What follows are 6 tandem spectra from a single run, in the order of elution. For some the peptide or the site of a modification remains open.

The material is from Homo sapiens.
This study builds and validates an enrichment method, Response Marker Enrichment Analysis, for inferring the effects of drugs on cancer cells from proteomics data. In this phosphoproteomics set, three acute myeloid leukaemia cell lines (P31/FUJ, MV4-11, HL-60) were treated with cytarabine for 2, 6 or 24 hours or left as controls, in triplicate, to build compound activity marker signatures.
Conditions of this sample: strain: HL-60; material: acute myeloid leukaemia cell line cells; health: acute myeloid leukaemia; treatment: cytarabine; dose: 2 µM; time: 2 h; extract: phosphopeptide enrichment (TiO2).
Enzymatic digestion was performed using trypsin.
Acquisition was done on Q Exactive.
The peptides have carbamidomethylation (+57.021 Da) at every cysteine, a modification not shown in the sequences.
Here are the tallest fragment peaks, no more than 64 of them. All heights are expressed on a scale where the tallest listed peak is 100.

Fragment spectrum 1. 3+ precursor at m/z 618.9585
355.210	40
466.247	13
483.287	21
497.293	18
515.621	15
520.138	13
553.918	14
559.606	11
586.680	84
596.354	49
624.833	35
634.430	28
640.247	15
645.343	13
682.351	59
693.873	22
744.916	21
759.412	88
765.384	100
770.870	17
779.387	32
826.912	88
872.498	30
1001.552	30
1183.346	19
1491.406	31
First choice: NLSDS(ph)EKELYIQHAK
Confidence: 60%
Other contenders: NLS(ph)DSEKELYIQHAK (40%)
The site of the modification is ambiguous.
Protein match: Transcription factor A, mitochondrial (TFAM, Q00059)
Position in protein: 191-205
Protein's organism: Homo sapiens
What each peak is (top candidate):
* 765.384 = y13-H3PO4++
* 759.412 = y6+
* 596.354 = y5+
* 355.210 = y3+
* 872.498 = y7+
* 1001.552 = y8+
* 770.870 = y12++
* 466.247 = y4-NH3+

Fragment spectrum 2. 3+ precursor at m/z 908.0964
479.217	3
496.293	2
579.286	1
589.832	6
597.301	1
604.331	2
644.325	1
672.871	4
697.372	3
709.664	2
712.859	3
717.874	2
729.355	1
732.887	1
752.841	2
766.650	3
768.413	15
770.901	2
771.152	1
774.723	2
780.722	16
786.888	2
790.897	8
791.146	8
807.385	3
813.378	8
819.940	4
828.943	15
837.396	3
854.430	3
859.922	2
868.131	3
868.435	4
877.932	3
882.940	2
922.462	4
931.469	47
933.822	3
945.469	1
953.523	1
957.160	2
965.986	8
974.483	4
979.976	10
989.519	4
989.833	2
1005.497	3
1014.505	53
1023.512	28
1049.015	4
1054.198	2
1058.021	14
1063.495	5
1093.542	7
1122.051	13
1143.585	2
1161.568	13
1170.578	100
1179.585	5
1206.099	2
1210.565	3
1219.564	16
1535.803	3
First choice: AAAAPGASPS(ph)PGGDAAWSEAGPGPRPLAR
Confidence: 99%
Mods: phosphorylation on S10
Theoretical neutral mass: 2721.2660 Da
Intensity explained: 61%
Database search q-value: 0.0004
Protein match: DNA mismatch repair protein Msh6 (MSH6, P52701)
Position in protein: 34-62
Protein's organism: Homo sapiens
What each peak is:
* 1170.578 = y25-H3PO4++
* 1014.505 = y21-H3PO4++
* 931.469 = y19++
* 1219.564 = y25++
* 768.413 = y15++
* 1058.021 = y22-H3PO4++
* 1122.051 = y24-H3PO4++
* 965.986 = y20-H3PO4++
* 1093.542 = y23-H3PO4++
* 1063.495 = y21++
* 922.462 = y19-H2O++
* 854.430 = y17++
* 1210.565 = y25-H2O++
* 1535.803 = y15+
* 697.372 = y13++
* 1206.099 = y26-H3PO4++
* 882.940 = y18++
* 496.293 = y10++
* 604.331 = y12++
* 732.887 = y14++
* 597.301 = b8+
* 579.286 = b8-H2O+

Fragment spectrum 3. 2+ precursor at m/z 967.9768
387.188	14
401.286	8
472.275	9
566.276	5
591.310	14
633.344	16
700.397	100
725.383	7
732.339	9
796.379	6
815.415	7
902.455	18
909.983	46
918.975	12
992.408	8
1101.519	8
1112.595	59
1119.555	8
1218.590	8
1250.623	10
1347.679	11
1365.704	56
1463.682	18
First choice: IKTEPSS(ph)PLSDPSDIIR
Confidence: 90%
Mods: phosphorylation on S7
Theoretical neutral mass: 1933.9398 Da
Intensity explained: 65%
Protein match: Zinc finger and BTB domain-containing protein 21 (ZBTB21, Q9ULJ3)
Position in protein: 429-445
Protein's organism: Homo sapiens
What each peak is:
* 700.397 = y6+
* 1112.595 = y10+
* 1365.704 = y13-H3PO4+
* 1463.682 = y13+
* 902.455 = y8+
* 591.310 = y11-H3PO4++
* 732.339 = y13++
* 472.275 = b4+
* 401.286 = y3+
* 725.383 = b7-H3PO4+

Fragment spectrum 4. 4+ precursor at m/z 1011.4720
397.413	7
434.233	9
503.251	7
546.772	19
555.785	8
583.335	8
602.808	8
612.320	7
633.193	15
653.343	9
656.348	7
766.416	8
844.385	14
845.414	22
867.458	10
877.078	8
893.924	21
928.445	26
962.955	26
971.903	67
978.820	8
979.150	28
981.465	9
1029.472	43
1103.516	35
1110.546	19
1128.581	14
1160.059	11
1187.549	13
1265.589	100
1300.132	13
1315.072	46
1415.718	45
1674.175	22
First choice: RPPSQSLTSSSLSSPDIFDSPS(ph)PEEDKEEHISLAHR
Confidence: 70%
Other contenders: RPPSQSLTSSSLSSPDIFDS(ph)PSPEEDKEEHISLAHR (15%); another sequence or form (15%)
The site of the modification is ambiguous.
Protein match: SH3 domain-containing kinase-binding protein 1 (SH3KBP1, Q96B97)
Position in protein: 490-525
Protein's organism: Homo sapiens
What each peak is (top candidate):
* 1265.589 = y22-H3PO4++
* 1415.718 = b14+
* 1029.472 = y18-H3PO4++
* 928.445 = y16-H3PO4++
* 845.414 = y14++
* 1110.546 = b11-H2O+
* 844.385 = y21+++
* 1128.581 = b11+
* 867.458 = b8+
* 653.343 = b6+
* 434.233 = b8++
* 555.785 = b11-H2O++
* 583.335 = y5+
* 766.416 = b7+
* 612.320 = b12-H2O++

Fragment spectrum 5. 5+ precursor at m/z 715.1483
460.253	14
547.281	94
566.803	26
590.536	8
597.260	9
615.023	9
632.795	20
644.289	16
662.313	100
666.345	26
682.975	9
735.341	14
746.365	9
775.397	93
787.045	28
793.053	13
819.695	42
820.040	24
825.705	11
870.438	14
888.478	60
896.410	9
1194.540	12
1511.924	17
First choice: LHHSLSFSGFPSGHHQPPGGLES(ph)PLLLDSPTSR
Confidence: 35%
Other contenders: LHHS(ph)LSFSGFPSGHHQPPGGLESPLLLDSPTSR (10%); LHHSLS(ph)FSGFPSGHHQPPGGLESPLLLDSPTSR (5%); LHHSLSFS(ph)GFPSGHHQPPGGLESPLLLDSPTSR (5%); another sequence or form (45%)
The site of the modification is ambiguous.
What each peak is (top candidate):
* 662.313 = y6+
* 547.281 = y5+
* 775.397 = y7+
* 888.478 = y8+
* 644.289 = int(PSGHHQ)
* 460.253 = y4+
* 746.365 = b14++

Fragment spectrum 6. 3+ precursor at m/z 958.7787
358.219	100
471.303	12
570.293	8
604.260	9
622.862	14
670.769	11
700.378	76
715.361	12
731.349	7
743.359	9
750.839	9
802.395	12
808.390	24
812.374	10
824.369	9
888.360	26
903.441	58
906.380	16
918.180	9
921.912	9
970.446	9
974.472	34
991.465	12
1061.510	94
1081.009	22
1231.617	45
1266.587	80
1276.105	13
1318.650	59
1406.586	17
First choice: EVSS(ph)RPST(ph)PGLSVVSGISATSEDIPNK
Confidence: 15%
Other contenders: EVS(ph)SRPST(ph)PGLSVVSGISATSEDIPNK (15%); EVSSRPS(ph)T(ph)PGLSVVSGISATSEDIPNK (15%); EVSSRPST(ph)PGLS(ph)VVSGISATSEDIPNK (15%); another sequence or form (40%)
The site of the modification is ambiguous.
What each peak is (top candidate):
* 1061.510 = y10+
* 1318.650 = y13+
* 903.441 = y8+
* 1231.617 = y12+
* 974.472 = y9+
* 715.361 = y6+
* 802.395 = y7+
* 670.769 = b12-H2O++